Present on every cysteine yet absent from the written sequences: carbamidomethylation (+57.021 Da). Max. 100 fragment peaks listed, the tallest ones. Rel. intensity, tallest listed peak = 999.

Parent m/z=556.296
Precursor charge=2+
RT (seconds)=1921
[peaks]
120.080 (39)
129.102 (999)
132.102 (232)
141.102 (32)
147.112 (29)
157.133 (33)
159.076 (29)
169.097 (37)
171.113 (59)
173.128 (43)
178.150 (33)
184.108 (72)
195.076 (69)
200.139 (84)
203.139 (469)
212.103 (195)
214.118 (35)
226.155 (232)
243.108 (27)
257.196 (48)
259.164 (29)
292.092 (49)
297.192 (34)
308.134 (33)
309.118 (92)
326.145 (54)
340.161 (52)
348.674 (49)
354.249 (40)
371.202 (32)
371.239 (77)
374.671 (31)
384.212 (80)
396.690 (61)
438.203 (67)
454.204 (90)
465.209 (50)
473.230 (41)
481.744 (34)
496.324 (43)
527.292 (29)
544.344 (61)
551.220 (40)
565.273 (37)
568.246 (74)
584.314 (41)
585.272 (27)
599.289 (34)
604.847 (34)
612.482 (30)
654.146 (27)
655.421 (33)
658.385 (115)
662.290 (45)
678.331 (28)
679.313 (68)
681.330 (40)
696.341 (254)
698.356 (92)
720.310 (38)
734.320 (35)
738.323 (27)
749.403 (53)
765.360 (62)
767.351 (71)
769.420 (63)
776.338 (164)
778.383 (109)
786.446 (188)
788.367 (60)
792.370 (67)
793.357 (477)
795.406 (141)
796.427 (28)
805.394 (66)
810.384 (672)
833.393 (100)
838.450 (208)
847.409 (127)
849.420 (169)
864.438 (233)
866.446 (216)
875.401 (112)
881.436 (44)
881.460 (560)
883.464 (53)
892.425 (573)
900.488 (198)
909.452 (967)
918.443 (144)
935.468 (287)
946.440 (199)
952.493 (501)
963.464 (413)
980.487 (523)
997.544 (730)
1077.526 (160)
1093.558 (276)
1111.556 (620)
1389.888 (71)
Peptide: NPNQNKNVAL
Certainty: 99%
PTMs: none
Share of listed intensity explained: 56%
Bonds covered: 9 of 9
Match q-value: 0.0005
Organism: Homo sapiens
Precursor neutral mass: 1110.577 Da
Peak identities: y(1) 132.102; VA internal 171.113; a(2) 184.108; b(2)-NH3 195.076; y(2) 203.139; b(2) 212.103; NV internal 214.118; NQ internal 243.108; b(3)-H2O 308.134; b(3)-NH3 309.118; b(3) 326.145; b(6)-NH3++ 340.161; b(6)++ 348.674; QNK internal 371.202; b(7)-H2O++ 396.690; b(4) 454.204; b(9)-H2O++ 481.744; y(5) 544.344; b(5)-NH3 551.220; b(5) 568.246; y(6) 658.385; b(6)-H2O 678.331; b(6)-NH3 679.313; b(6) 696.341; y(7)-NH3 769.420; y(7) 786.446; b(7)-H2O 792.370; b(7)-NH3 793.357; b(7) 810.384; a(8) 881.460; y(8)-NH3 883.464; b(8)-NH3 892.425; y(8) 900.488; b(8) 909.452; a(9) 952.493; b(9)-NH3 963.464; b(9) 980.487; y(9) 997.544

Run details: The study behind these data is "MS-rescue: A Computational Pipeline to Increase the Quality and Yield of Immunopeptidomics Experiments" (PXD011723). Sample from Homo sapiens. Sample details: strain: Jurkat; material: cells; health: T-cell acute lymphoblastic leukemia; treatment: lysis with sodium deoxycholate; dose: 0.25% (w/v); extract: HLA class I immunoprecipitation (W6/32); fraction: pooled odd fractions. No protease was added before measurement. Acquisition instrument: Orbitrap Fusion Lumos.